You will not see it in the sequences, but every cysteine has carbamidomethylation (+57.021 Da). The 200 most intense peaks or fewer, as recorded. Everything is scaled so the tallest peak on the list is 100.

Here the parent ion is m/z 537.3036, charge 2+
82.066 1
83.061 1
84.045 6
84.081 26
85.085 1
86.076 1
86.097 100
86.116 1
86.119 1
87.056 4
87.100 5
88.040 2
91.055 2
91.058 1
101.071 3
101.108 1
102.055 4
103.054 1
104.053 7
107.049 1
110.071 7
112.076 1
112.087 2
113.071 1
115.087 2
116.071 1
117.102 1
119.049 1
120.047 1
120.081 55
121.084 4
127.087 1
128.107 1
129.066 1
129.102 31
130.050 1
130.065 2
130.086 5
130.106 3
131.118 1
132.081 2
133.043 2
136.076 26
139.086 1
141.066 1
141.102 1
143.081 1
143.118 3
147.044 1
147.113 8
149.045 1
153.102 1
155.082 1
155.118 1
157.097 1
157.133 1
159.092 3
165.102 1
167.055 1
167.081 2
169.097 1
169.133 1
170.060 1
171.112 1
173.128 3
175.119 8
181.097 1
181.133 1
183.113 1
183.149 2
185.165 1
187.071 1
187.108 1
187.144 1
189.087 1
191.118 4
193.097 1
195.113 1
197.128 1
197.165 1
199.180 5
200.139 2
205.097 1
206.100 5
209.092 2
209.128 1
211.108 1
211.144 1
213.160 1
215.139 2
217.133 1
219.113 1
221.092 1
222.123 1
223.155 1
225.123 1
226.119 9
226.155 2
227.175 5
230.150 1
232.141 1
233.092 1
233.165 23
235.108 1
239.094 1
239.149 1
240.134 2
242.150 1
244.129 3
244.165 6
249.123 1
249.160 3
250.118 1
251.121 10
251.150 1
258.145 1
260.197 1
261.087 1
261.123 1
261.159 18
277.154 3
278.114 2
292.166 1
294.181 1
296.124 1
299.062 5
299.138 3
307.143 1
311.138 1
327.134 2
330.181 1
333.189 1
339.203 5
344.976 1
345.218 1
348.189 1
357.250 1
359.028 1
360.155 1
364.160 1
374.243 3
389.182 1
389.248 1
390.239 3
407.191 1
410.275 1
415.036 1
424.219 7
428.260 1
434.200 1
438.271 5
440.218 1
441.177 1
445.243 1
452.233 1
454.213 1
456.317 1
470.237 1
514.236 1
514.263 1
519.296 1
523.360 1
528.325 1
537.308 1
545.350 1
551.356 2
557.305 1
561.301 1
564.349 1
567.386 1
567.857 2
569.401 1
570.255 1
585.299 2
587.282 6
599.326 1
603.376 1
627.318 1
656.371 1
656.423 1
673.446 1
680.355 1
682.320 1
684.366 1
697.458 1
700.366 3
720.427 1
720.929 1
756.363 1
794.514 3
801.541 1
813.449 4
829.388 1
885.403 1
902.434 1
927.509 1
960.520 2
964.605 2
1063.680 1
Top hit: IFLLYYNK 0.99
Mods: none
Elemental formula: C55H80N10O12
Mass error: -2.9 ppm
Matched intensity: 61%
Protein match: ABC transporter I family member 1, putative (PF3D7_0319700, O97278)
Position in protein: 1100-1107
Measured neutral mass: 1072.593 Da
Order not fixed by the main ion series: none
Peaks accounted for: y1 +K (147.113), y3 +YN (424.219), y4 +Y (587.282), y5 +L (700.366), y7 +FL (960.520), b2 +IF (261.159), b3 +L (374.243), b6 +LYY (813.449), y1-H2O (129.102), y1-NH3 (130.086), y2-NH3 (244.129), y3-NH3 (407.191), y4-NH3 (570.255), a2 (233.165), prec^2 (537.308), internal-LL-CO (199.180), internal-LL (227.175), internal-LY-CO (249.160), internal-YN-CO (250.118), internal-LY (277.154), internal-YN (278.114), internal-YY-CO (299.138), internal-YY (327.134), internal-LLY (390.239), internal-LYY (440.218), internal-YYN (441.177), imm. K-NH3 (84.081), imm. L/I (86.097), imm. N (87.056), imm. K (101.108), imm. F (120.081), imm. Y (136.076), imm. K-NH3 isotope (85.085), imm. F isotope (121.084)
Likely co-fragmented peptide: MFPQIVIPK (2+, m/z 536.81): y2 (244.165), y3 (357.250), y4 (456.317), y5 (569.401), y6 (697.458), y7 (794.514)

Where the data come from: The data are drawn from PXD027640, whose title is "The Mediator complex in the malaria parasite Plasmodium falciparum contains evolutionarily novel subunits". Species of origin: Plasmodium falciparum 3D7. Sample conditions: strain: 3D7; genotype: PfMed31 HA-tagged; treatment: bait: PfMed31-HA. Digestion of the proteins employed trypsin. The spectra were recorded on Q Exactive.